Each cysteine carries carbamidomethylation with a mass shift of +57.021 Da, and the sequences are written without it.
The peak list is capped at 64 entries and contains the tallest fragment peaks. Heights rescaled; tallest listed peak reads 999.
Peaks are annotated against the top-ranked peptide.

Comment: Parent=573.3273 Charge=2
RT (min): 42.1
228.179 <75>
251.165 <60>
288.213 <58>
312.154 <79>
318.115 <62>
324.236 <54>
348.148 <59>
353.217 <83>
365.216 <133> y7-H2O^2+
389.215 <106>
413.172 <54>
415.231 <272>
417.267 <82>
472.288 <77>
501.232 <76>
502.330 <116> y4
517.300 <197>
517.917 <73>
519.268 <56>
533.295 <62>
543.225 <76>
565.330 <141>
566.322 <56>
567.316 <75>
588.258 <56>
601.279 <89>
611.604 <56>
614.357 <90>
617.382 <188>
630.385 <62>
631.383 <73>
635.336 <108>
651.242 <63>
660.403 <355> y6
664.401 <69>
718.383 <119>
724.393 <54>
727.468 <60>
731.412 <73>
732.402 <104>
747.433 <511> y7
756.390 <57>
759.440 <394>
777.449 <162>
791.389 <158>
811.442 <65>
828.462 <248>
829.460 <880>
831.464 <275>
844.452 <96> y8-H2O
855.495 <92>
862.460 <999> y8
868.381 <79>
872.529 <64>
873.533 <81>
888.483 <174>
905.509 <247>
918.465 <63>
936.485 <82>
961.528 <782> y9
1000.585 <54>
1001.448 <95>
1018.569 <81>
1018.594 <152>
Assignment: AIVDSGTTLLR [99%]
Intensity explained: 31% | Cleavages seen: 5 of 10 | Neutral mass: 1144.640 Da | Residues the ladder does not order: A1-I2, G6-T7, T8-R11
Further peaks fit a co-eluting peptide: KLQFLELQK, charge 2, m/z 573.84; its peaks: y4 (517.300), b6 (759.440), y6 (777.449), y7 (905.509), b8 (1000.585), y8 (1018.594)

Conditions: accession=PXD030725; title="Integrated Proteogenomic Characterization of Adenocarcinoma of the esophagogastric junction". The sample was obtained from Homo sapiens. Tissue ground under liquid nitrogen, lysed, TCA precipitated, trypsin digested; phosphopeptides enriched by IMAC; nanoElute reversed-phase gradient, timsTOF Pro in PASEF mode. The sample: material: esophagogastric junction tissue. Digestion: trypsin.